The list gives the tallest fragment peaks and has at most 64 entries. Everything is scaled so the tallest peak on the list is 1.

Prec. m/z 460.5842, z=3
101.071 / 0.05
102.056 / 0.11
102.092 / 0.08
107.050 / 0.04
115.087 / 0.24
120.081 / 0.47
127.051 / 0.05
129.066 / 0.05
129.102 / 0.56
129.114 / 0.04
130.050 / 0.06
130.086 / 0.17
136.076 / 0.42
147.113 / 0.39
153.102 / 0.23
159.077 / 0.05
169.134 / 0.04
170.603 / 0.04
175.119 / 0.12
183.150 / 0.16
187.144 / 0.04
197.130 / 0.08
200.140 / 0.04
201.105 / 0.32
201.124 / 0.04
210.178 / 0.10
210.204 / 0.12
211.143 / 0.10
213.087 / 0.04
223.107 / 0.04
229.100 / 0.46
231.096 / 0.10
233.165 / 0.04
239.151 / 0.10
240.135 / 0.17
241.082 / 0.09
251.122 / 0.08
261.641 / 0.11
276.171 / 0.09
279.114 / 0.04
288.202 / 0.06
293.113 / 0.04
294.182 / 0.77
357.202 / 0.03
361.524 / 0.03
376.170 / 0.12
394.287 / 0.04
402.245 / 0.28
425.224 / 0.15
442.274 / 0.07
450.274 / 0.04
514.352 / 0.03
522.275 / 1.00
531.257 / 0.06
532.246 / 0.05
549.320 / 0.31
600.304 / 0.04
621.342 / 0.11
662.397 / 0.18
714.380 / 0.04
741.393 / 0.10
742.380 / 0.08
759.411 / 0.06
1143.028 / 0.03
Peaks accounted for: 147.113: y1, 294.182: y2, 425.224: y3, 522.275: y4, 261.641: y4(2+), 621.342: y5, 759.411: b6, 129.102: y1-H2O, 130.086: y1-NH3, 276.171: y2-H2O, 239.151: b2-H2O, 240.135: b2-NH3, 120.081: b2-H2O(2+), 531.257: b4-H2O, 532.246: b4-NH3, 741.393: b6-H2O, 742.380: b6-NH3, 101.071: a1, 169.134: internal VP-CO, 183.150: internal PL-CO, 197.130: internal VP, 201.105: internal PM-CO, 211.143: internal PL, 229.100: internal PM, 251.122: internal MF-CO, 279.114: internal MF, 293.113: internal YE, 376.170: internal PMF, 102.056: imm(E), 136.076: imm(Y)
Peptide matches: {"QKYEPLVPMFK": "99%"}
Elemental formula: C66H102N14O16S
Calculated mass: 1378.7319 Da
Precursor error: -0.8 ppm
Share of listed intensity explained: 69%
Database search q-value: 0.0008
Protein: Ribonuclease R (rnr, O32231)
Neutral mass: 1378.731 Da
Order taken from the database: Q1-L6

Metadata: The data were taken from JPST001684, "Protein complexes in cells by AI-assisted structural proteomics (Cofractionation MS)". The sample was prepared from Bacillus subtilis subsp. subtilis str. 168. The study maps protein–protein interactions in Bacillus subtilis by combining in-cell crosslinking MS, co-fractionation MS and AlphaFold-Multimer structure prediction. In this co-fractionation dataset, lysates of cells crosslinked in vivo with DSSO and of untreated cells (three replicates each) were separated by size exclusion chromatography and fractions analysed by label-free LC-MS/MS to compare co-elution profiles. Recorded for this sample: strain: 168. The enzyme used for digestion was trypsin. The mass spectrometer was Q Exactive.